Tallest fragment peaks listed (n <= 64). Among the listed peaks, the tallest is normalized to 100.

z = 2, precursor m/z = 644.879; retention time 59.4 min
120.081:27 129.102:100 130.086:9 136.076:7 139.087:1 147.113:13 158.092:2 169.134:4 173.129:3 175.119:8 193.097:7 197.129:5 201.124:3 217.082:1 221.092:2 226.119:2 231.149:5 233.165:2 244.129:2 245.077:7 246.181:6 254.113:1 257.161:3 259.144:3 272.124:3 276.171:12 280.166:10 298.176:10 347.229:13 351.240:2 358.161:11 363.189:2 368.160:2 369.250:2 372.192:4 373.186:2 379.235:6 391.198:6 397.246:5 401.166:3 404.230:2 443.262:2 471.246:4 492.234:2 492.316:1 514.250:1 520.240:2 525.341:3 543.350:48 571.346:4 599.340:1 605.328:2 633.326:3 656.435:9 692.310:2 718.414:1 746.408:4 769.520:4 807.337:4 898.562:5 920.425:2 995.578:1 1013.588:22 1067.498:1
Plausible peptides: unidentified
Measured neutral mass: 1287.743 Da

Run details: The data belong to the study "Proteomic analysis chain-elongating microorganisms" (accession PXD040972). The sample: organism: Clostridium kluyveri-dominated enrichment culture; material: cell pellet; medium: mineral medium. Enzymatic digestion was performed using trypsin. MS/MS on Q Exactive, fragmentation by HCD.